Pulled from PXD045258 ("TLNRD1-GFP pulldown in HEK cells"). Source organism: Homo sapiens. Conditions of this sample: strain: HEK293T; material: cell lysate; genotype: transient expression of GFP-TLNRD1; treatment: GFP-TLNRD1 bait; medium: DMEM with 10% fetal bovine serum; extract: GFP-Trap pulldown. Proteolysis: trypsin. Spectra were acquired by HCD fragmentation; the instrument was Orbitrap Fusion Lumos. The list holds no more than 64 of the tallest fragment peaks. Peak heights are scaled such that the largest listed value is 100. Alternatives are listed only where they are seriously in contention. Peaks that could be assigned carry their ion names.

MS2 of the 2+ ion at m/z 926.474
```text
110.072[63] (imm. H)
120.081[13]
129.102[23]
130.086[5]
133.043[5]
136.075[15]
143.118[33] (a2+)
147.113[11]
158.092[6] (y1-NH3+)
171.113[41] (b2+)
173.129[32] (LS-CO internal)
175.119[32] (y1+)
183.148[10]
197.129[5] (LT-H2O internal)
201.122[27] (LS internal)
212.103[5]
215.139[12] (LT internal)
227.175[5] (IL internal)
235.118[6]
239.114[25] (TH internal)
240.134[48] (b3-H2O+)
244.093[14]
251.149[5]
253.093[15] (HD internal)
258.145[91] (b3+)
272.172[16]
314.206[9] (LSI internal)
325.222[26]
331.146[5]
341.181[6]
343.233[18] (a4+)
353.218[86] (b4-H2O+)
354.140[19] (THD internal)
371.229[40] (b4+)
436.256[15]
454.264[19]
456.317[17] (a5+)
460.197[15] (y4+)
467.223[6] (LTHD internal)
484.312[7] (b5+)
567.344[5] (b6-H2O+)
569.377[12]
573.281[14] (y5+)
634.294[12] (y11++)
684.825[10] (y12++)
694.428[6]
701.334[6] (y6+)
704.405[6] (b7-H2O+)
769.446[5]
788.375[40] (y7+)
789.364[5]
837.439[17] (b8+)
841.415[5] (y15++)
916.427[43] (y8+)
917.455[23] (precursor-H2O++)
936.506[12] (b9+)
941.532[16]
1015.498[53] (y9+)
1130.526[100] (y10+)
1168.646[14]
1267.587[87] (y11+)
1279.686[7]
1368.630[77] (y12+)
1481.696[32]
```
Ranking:
  GLSILTHDVQSQLN[-17.0265]MGR - 0.70
Measured neutral mass: 1850.933 Da